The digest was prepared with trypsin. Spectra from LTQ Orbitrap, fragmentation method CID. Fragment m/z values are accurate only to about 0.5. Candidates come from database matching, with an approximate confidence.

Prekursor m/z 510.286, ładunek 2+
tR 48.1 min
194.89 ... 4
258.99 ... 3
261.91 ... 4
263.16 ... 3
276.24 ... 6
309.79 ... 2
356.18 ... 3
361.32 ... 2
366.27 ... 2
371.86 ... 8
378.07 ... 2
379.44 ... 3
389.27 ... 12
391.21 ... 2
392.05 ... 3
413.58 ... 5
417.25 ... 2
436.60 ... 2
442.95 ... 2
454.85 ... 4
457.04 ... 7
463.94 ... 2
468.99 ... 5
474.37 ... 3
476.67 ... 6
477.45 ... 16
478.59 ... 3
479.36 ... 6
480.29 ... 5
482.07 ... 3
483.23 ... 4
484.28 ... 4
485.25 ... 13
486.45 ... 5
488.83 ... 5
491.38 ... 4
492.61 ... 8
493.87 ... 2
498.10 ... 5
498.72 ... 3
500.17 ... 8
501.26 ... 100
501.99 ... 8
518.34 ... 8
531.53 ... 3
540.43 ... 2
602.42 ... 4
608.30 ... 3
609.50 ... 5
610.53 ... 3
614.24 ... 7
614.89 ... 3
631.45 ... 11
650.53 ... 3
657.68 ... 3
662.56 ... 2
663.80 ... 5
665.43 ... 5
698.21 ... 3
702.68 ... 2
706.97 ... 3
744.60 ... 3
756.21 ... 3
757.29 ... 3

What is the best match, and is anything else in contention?
1. QM[Oxidation]LLELTR: firm, 98%

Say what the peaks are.
518.34 y4; 631.45 y5; 484.28 b4-H2O; 485.25 b4-NH3; 361.32 a3; 389.27 b3 or y3; 501.26 parent-H2O^2+; 486.45 b4-NH3 iso1

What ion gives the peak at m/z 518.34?
Ion y4 is the peak at m/z 518.34: the last 4 residues (ELTR), charge 1+.

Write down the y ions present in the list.
y4 and y5.

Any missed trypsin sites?
It has none.

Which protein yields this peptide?
Bcl-2-like protein 13 (BCL2L13, Q9BXK5), residues 162 to 169.